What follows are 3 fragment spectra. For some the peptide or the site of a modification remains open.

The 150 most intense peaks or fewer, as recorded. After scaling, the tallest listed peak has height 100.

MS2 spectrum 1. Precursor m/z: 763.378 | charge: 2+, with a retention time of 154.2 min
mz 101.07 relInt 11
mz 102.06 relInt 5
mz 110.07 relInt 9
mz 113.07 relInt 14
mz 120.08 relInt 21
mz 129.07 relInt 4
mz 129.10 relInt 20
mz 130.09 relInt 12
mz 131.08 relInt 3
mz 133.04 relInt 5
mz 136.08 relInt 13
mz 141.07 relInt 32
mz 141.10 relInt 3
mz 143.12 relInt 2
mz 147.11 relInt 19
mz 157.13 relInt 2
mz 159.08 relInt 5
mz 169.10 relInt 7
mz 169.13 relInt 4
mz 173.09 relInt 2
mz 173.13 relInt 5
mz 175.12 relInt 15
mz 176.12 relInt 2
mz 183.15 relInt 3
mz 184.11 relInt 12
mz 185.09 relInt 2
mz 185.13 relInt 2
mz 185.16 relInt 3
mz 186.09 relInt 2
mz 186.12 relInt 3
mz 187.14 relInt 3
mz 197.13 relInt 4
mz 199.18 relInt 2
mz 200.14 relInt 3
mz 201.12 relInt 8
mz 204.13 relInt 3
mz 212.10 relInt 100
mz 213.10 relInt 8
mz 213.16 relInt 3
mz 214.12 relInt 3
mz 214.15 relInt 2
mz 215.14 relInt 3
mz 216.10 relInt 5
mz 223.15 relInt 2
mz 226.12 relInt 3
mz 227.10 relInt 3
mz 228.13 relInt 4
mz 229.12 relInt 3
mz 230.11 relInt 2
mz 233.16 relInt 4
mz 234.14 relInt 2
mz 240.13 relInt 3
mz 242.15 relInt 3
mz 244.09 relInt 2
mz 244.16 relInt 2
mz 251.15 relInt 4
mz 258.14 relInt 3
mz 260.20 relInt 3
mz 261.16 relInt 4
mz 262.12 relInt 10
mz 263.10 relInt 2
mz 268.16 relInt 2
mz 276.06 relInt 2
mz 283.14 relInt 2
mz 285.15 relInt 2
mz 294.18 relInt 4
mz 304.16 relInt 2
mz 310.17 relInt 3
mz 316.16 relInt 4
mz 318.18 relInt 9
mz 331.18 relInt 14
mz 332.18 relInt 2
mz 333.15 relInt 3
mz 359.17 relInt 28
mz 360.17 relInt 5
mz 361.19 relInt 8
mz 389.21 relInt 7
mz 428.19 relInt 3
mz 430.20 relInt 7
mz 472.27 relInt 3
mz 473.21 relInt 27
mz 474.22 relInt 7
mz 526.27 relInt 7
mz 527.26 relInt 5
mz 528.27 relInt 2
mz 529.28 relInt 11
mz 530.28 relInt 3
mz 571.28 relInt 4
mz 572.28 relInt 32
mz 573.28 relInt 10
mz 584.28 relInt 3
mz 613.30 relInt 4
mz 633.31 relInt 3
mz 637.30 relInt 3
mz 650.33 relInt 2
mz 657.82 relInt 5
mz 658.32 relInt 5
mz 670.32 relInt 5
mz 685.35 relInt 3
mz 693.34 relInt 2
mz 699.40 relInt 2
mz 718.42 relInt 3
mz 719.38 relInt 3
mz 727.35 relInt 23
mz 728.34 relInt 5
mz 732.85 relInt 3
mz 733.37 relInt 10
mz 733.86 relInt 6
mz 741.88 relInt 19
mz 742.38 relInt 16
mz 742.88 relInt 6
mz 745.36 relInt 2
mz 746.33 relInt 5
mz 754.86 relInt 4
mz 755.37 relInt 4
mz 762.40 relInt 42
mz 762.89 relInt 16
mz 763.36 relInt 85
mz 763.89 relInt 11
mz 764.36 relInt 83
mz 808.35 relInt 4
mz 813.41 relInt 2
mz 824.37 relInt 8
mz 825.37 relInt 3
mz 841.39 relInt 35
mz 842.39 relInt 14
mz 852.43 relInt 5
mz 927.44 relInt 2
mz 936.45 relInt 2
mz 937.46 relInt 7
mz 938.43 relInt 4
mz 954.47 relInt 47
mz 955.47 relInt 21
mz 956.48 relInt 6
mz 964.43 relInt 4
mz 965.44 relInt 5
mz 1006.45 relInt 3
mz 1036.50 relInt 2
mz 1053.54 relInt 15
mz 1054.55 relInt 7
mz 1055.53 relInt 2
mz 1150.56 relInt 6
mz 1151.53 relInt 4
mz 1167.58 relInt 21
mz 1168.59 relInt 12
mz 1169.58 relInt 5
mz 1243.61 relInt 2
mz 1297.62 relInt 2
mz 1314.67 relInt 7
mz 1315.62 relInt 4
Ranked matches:
  [Carbamyl]-PAFNVINGGSHAGNK [99%]
Residues whose order the peaks leave open: G9-S10
Ion assignments: 101.07 = AG-CO internal, 110.07 = H immonium, 113.07 = a1, 120.08 = F immonium, 129.07 = AG internal, 129.10 = y1-H2O, 130.09 = y1-NH3, 141.07 = b1, 147.11 = y1, 184.11 = a2, 185.16 = VI-CO internal, 186.12 = NV-CO internal, 200.14 = IN-CO internal, 212.10 = b2, 213.10 = b2 iso1, 213.16 = VI internal, 214.12 = NV internal, 228.13 = IN internal, 261.16 = y2, 262.12 = FN internal, 285.15 = ING internal, 318.18 = y3, 331.18 = a3, 332.18 = a3 iso1, 359.17 = b3, 360.17 = b3 iso1, 361.19 = FNV internal, 389.21 = y4, 473.21 = b4, 474.22 = b4 iso1, 526.27 = y5, 572.28 = b5, 573.28 = b5 iso1, 657.82 = y13²⁺, 658.32 = y13²⁺ iso1, 670.32 = y7, 693.34 = y14²⁺, 727.35 = y8, 824.37 = y9-NH3, 825.37 = y9-NH3 iso1, 841.39 = y9, 842.39 = y9 iso1, 936.45 = y10-H2O, 937.46 = y10-NH3, 954.47 = y10, 955.47 = y10 iso1, 956.48 = y10 iso2, 1053.54 = y11, 1054.55 = y11 iso1, 1150.56 = y12-NH3, 1167.58 = y12, 1168.59 = y12 iso1, 1297.62 = y13-NH3

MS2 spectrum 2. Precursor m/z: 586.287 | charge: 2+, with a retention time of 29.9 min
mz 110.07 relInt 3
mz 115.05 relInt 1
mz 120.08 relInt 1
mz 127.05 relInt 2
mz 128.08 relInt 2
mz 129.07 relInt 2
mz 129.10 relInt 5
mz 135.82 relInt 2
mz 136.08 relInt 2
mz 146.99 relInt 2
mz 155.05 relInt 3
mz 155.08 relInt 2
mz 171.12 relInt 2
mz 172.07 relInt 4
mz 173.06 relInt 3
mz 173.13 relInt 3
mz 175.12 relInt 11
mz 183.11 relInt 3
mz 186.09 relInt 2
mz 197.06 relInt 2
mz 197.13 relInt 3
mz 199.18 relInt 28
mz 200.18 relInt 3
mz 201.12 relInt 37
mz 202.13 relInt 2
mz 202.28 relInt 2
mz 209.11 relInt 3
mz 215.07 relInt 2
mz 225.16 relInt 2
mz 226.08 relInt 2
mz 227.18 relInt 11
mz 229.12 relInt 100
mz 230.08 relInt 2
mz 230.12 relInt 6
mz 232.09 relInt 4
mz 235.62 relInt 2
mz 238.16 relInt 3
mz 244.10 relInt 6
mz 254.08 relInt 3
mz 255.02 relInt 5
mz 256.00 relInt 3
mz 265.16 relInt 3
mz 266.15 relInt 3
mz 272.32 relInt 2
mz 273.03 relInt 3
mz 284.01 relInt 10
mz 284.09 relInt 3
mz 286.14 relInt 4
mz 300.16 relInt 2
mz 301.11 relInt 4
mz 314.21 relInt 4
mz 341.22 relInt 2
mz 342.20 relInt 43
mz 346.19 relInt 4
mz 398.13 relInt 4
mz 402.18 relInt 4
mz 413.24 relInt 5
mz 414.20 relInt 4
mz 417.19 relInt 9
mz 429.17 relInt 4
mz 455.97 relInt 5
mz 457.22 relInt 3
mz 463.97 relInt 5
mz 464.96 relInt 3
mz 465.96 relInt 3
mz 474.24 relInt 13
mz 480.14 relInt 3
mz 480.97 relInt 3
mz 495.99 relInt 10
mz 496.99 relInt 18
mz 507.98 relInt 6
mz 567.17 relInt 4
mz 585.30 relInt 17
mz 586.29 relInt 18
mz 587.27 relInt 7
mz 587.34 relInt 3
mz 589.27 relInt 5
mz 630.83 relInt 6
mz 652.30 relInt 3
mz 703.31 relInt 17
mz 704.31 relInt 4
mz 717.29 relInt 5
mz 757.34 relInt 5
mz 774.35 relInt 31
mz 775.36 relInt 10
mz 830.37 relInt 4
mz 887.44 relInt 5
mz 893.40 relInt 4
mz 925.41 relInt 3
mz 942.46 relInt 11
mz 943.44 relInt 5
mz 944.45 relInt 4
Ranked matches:
  [Acetyl]-EIIANDQGNR [45%]
  [Acetyl]-EILANDQGNR [45%]
Ion assignments (top candidate): 175.12 = y1, 346.19 = y3, 457.22 = y4-NH3, 474.24 = y4, 586.29 = prec²⁺, 589.27 = y5, 703.31 = y6, 774.35 = y7, 775.36 = y7 iso1, 887.44 = y8

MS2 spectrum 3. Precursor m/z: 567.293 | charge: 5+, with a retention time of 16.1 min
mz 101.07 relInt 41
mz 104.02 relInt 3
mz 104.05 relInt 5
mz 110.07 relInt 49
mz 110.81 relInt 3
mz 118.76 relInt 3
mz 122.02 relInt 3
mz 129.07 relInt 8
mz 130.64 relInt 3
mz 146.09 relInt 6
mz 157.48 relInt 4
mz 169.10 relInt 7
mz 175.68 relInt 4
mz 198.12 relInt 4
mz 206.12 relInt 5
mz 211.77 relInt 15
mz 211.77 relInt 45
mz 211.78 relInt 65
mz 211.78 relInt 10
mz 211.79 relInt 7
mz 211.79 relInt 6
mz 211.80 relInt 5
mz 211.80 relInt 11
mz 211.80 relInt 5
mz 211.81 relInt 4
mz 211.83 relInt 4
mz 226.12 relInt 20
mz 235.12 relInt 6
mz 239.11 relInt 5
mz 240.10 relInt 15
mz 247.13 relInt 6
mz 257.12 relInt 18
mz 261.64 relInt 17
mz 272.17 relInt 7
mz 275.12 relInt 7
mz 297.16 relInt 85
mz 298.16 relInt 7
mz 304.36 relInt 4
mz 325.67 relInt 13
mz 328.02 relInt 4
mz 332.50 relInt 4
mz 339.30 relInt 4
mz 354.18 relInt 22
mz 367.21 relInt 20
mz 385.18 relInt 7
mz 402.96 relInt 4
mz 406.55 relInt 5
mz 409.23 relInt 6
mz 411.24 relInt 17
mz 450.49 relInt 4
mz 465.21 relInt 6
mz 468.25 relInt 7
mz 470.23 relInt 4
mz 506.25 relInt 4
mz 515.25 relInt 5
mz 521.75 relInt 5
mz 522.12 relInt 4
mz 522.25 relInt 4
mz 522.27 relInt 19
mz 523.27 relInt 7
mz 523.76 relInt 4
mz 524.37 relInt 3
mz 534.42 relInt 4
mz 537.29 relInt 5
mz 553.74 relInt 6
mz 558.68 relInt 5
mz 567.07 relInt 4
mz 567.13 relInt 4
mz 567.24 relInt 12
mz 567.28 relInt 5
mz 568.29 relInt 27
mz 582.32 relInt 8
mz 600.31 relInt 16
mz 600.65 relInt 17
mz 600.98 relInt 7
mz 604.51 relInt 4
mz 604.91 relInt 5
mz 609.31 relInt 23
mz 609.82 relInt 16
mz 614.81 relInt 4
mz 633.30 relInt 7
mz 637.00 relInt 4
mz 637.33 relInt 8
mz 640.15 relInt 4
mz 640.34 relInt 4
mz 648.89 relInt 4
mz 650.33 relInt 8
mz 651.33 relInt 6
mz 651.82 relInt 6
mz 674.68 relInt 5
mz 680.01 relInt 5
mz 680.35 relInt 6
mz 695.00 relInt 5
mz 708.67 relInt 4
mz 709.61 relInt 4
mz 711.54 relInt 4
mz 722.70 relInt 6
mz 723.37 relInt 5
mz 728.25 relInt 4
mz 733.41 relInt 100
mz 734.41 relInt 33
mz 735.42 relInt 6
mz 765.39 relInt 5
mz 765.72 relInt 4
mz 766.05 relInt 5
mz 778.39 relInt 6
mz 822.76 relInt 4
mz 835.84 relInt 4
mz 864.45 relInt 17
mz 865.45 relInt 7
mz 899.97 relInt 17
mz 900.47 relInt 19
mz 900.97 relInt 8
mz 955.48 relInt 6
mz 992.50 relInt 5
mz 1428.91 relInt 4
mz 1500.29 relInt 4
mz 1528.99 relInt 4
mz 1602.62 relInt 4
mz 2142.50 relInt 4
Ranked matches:
  PAQPQQQQQPPHHLPQQMPVQHPR [99%]
Source protein: Transcription factor Jun (JUN, P05412); Protein positions: 198-221; Residues whose order the peaks leave open: P1-A2, P4-Q5, P10-L14, P15-Q16, P19-V20, P23-R24
Ion assignments: 101.07 = Q immonium, 104.05 = M immonium, 110.07 = H immonium, 169.10 = b2, 198.12 = QP-CO internal, 226.12 = QP internal, 235.12 = PH internal, 247.13 = HH-CO internal, 257.12 = QQ internal, 272.17 = y2, 275.12 = HH internal, 297.16 = b3, 298.16 = b3 iso1, 354.18 = QPQ internal, 367.21 = y6²⁺, 385.18 = QQQ internal, 406.55 = y10³⁺, 409.23 = y3, 522.27 = b5, 523.27 = b5 iso1, 537.29 = y4, 582.32 = PPHHL internal, 600.31 = y15³⁺, 600.65 = y15³⁺ iso1, 600.98 = y15³⁺ iso2, 609.31 = y10²⁺, 609.82 = y10²⁺ iso1, 633.30 = b6-NH3, 650.33 = b6, 651.33 = b6 iso1, 733.41 = y6, 734.41 = y6 iso1, 735.42 = y6 iso2, 778.39 = b7, 864.45 = y7, 865.45 = y7 iso1, 899.97 = y15²⁺, 900.47 = y15²⁺ iso1, 900.97 = y15²⁺ iso2, 955.48 = y16-NH3²⁺, 992.50 = y8

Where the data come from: Source species: Homo sapiens. Tandem mass spectra were obtained by HCD.